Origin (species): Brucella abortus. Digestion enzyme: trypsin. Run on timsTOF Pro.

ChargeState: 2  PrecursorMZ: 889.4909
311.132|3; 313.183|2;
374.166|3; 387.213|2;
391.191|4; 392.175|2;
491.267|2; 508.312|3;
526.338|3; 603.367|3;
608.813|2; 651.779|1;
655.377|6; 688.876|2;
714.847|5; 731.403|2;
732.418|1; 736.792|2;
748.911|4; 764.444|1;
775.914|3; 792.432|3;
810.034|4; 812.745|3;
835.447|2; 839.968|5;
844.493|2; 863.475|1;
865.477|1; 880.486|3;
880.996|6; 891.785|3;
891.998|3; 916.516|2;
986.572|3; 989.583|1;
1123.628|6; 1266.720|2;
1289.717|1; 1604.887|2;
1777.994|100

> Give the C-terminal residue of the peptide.
Residue: arginine (R).

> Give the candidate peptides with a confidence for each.
- VKGVEAAHAALQIVSER | 0.90

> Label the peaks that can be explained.
y3 = 391.191 | y6 = 731.403 | y7 = 844.493 | y9 = 986.572 | y10 = 1123.628 | y15++ = 775.914 | y16++ = 839.968 | b7 = 655.377 | b8 = 792.432 | b9 = 863.475 | y3-NH3 = 374.166 | y13-H2O++ = 688.876 | b10-H2O = 916.516 | a8 = 764.444 | precursor-H2O++ = 880.486 | precursor-NH3++ = 880.996 | precursor = 1777.994